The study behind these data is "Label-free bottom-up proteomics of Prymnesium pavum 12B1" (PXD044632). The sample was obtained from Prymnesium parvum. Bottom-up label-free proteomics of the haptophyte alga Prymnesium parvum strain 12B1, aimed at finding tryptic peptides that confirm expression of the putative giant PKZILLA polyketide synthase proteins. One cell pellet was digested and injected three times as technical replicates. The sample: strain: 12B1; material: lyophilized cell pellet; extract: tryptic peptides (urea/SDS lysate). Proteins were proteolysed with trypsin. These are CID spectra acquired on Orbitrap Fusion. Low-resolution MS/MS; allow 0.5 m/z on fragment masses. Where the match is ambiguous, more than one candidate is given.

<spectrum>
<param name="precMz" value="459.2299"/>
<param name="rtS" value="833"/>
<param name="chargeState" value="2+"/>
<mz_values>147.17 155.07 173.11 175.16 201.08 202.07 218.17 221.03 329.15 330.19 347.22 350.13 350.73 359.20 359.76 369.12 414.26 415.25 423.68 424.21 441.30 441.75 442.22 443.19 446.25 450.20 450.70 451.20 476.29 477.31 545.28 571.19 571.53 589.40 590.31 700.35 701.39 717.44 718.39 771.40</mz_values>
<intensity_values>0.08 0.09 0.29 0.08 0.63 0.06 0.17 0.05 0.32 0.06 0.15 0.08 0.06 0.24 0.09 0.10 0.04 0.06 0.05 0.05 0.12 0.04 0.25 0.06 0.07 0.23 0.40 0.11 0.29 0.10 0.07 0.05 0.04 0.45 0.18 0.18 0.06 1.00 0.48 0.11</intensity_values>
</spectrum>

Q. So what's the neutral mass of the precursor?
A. It comes to 916.445 Da, via (m/z − 1.00728) × 2.

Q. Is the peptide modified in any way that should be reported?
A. Negative.

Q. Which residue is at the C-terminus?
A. Lysine, i.e. K.

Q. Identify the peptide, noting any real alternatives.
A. {"AEQLEEAK": 0.99}

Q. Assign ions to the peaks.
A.
y1: 147.17
y2: 218.17
y3: 347.22
y4: 476.29
y5: 589.40
y6: 717.44
y6(2+): 359.20
y7(2+): 423.68
b2: 201.08
b3: 329.15
b4: 442.22
b6: 700.35
b7: 771.40
b4-18: 424.21
a2: 173.11
a4: 414.26
precursor-18(2+): 450.70
b4 M+1: 443.19
y4 M+1: 477.31
y5 M+1: 590.31
b6 M+1: 701.39
y6 M+1: 718.39